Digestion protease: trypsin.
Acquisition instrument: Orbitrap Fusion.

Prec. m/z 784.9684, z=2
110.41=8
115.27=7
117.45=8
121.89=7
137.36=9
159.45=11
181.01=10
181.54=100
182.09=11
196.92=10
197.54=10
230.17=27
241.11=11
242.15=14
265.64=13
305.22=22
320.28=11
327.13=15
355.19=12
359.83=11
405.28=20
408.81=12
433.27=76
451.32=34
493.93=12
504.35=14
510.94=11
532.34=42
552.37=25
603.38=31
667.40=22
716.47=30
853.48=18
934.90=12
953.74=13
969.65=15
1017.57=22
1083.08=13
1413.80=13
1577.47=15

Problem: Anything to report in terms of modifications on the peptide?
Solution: Yes, the peptide is modified: a TMTpro tag on the N-terminus and a TMTpro tag on K8.

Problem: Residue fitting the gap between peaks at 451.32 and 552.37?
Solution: Taking the difference yields 101.05, in agreement with threonine (T), residue mass 101.05.

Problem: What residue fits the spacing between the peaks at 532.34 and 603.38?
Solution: Difference 71.04, in line with alanine (A) (residue mass 71.04).

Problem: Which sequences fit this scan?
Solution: [+304.2071]-QVALWDTK[+304.2071]
Match confidence: very high, 99%

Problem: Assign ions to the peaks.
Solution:
m/z 305.22: intact tag
m/z 405.28: a1
m/z 433.27: b1
m/z 451.32: y1
m/z 504.35: a2
m/z 532.34: b2
m/z 552.37: y2
m/z 603.38: b3
m/z 667.40: y3
m/z 716.47: b4
m/z 853.48: y4
m/z 1017.57: b6

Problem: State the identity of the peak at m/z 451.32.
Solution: m/z 451.32 is labelled y1, which refers to the last residue (K), charge 1+.